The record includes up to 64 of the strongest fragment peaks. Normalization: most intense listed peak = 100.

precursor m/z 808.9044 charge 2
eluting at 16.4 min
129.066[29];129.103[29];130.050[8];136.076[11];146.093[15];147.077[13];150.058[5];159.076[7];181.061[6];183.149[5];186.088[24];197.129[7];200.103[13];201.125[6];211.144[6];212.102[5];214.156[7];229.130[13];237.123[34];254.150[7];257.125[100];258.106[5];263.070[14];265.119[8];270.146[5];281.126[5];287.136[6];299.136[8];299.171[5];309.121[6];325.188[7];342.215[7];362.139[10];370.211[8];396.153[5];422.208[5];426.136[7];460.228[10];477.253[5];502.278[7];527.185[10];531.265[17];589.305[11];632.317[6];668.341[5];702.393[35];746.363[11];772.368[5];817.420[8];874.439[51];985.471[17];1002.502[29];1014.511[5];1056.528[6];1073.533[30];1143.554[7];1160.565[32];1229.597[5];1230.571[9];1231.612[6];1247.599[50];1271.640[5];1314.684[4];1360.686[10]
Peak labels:
- 147.08: y_1 +Q
- 502.28: y_4 +RAQ
- 589.31: y_5 +S
- 702.39: y_6 +L
- 817.42: y_7 +D
- 874.44: y_8 +G
- 1002.50: y_9 +Q
- 1073.53: y_10 +A
- 1160.57: y_11 +S
- 1247.60: y_12 +S
- 1360.69: y_13 +L
- 129.07: b_2 +AG
- 257.13: b_3 +Q
- 370.21: b_4 +L
- 1271.64: b_13
- 130.05: y_1-NH3
- 258.11: y_2-NH3
- 985.47: y_9-NH3
- 1143.55: y_11-NH3
- 1229.60: y_12-H2O
- 1230.57: y_12-NH3
- 229.13: a_3
- 342.22: a_4
- 159.08: int. SA
- 186.09: int. GQ
- 200.10: int. AQ
- 201.13: int. LS
- 287.14: int. SAQ
- 299.17: int. GQL
Candidate: AGQLSSAQGDLSRAQQ
Probability correct: 0.99
Also possible: none in contention
Monoisotopic mass: 1615.7914 Da
Share of listed intensity explained: 64%
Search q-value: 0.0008
Organism: Nitrospira moscoviensis
Cleavage: one end was not made by the enzyme
Residues whose order the peaks leave open: A1-G2, A14-Q15

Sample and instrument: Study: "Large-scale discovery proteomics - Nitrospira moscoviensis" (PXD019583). The biological material was derived from Nitrospira moscoviensis. The digest was prepared with chymotrypsin. The spectra were recorded on Q Exactive.